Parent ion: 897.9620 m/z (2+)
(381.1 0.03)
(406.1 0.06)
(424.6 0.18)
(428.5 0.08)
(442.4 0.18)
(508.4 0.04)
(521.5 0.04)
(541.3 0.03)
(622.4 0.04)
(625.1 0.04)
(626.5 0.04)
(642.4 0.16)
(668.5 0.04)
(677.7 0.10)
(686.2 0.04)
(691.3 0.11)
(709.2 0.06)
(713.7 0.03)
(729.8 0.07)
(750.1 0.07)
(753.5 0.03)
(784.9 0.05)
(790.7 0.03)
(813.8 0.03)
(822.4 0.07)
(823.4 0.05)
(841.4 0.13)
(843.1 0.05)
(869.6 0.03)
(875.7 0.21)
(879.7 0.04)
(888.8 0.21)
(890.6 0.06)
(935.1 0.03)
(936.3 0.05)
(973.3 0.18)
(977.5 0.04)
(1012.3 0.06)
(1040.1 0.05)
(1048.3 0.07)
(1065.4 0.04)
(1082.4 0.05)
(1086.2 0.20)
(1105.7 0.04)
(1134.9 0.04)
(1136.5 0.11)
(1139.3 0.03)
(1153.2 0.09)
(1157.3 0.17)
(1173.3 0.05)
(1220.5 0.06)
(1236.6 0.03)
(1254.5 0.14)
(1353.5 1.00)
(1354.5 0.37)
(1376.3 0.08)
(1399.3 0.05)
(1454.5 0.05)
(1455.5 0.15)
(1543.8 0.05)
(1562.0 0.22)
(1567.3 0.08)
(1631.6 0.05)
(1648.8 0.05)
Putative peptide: INLTPVALMEATC(+57.02)FSK
Match confidence: 0.99
Modifications: carbamidomethylation on C13; Precursor error: +2.2 ppm; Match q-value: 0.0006; Protein: Glutathione reductase, cytosolic (GRC2, P48642); Protein's organism: Oryza sativa; Observed mass: 1793.909 Da; Order not shown by the fragments: N2-L3, P5-V6, M9-E10, F14-S15
Peak labels: y12 = 1353.5; y12+i = 1354.5; precursor-H2O(2+) = 888.8; y9 = 1086.2; y8 = 973.3; y10 = 1157.3; y5 = 642.4; b12 = 1254.5; y15(2+) = 841.4; b11-NH3 = 1136.5; b7-H2O = 691.3; y12(2+) = 677.7; b11 = 1153.2; b8 = 822.4; b7 = 709.2; b10 = 1082.4; b15-NH3 = 1631.6; b9-NH3 = 936.3; y13 = 1454.5; b15 = 1648.8; b10-NH3 = 1065.4; y5-NH3 = 625.1; y10-H2O = 1139.3; b12-H2O = 1236.6; y3 = 381.1

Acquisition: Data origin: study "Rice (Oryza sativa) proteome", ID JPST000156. Sample species: Oryza sativa. Recorded for this sample: material: undifferentiated cultured cells; extract: tryptic digest; fraction: IEF fraction 4. For digestion, trypsin was used. The spectra were recorded on LTQ Orbitrap. Fragments were measured at unit resolution, so match them within 0.5 m/z.